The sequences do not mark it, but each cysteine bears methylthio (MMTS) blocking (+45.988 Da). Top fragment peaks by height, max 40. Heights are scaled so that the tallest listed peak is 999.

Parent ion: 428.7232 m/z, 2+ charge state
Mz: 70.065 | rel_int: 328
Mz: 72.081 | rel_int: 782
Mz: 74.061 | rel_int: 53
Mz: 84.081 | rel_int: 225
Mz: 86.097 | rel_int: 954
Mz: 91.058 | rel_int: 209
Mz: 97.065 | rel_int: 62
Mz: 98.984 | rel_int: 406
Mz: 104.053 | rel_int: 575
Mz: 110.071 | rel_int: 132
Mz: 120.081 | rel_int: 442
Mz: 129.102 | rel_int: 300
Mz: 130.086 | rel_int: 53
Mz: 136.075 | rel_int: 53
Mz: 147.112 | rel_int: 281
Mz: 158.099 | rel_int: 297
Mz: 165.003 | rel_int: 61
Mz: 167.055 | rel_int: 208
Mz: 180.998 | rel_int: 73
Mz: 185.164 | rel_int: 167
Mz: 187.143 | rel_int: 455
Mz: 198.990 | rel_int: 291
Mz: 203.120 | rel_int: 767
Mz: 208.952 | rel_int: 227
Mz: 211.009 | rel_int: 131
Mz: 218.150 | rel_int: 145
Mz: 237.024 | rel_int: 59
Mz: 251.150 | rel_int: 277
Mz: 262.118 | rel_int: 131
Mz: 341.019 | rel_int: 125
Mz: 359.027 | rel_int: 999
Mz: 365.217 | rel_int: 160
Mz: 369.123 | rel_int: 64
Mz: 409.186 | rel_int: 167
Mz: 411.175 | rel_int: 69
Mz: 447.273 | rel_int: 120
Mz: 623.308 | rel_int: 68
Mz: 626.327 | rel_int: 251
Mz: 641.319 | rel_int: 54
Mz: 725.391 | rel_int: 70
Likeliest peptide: MVNFFAK (near certain)
Modified residues: none
Formula: C41H61N9O9S
Share of listed intensity explained: 41%
Bond coverage: 5 of 6
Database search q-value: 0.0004
Species: Saccharomyces cerevisiae
Order not shown by the fragments: N3-F4
Annotated peaks: immonium V at 72.081 | immonium K-NH3 at 84.081 | immonium M at 104.053 | immonium F at 120.081 | y1-H2O+ at 129.102 | y1-NH3+ at 130.086 | y1+ at 147.112 | a2+ at 203.120 | y2+ at 218.150 | y3+ at 365.217 | internal-NFF at 409.186 | y5+ at 626.327 | y6+ at 725.391

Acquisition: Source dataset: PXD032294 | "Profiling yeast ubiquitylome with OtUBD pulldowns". Source organism: Saccharomyces cerevisiae. Recorded for this sample: material: whole cell lysate, affinity pulldown eluate; medium: YPD; time: mid-exponential phase. The peptides result from digestion with trypsin. The data come from Q Exactive.